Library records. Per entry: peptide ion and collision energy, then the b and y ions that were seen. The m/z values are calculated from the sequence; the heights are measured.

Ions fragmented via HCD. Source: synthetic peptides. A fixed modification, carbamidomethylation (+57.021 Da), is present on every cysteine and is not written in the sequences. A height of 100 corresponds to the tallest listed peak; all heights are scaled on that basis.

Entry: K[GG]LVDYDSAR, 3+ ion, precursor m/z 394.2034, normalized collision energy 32
167.098;2% = y(3)²⁺|175.119;31% = y(1)
246.156;15% = y(2)|306.143;1% = y(5)²⁺
333.188;100% = y(3)|356.229;36% = b(2)
448.215;80% = y(4)|455.298;18% = b(3)
570.325;20% = b(4)|611.278;42% = y(5)
726.305;61% = y(6)|733.388;3% = b(5)
825.374;5% = y(7)

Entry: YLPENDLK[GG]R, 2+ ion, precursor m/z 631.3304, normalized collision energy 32
175.119;5% = y(1)|277.155;7% = b(2)
417.257;3% = y(2)|493.257;100% = y(7)²⁺
530.341;9% = y(3)|549.799;3% = y(8)²⁺
645.368;7% = y(4)|759.411;35% = y(5)
888.453;26% = y(6)|985.506;77% = y(7)

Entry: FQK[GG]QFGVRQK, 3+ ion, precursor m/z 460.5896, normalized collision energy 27
147.113;8% = y(1)|276.134;29% = b(2)
294.185;6% = y(5)²⁺|367.719;10% = y(6)²⁺
431.272;11% = y(3)|431.748;7% = y(7)²⁺
518.272;9% = b(3)|530.341;7% = y(4)
552.817;100% = y(8)²⁺|587.362;29% = y(5)
616.847;35% = y(9)²⁺|646.331;4% = b(4)
734.431;28% = y(6)|862.489;7% = y(7)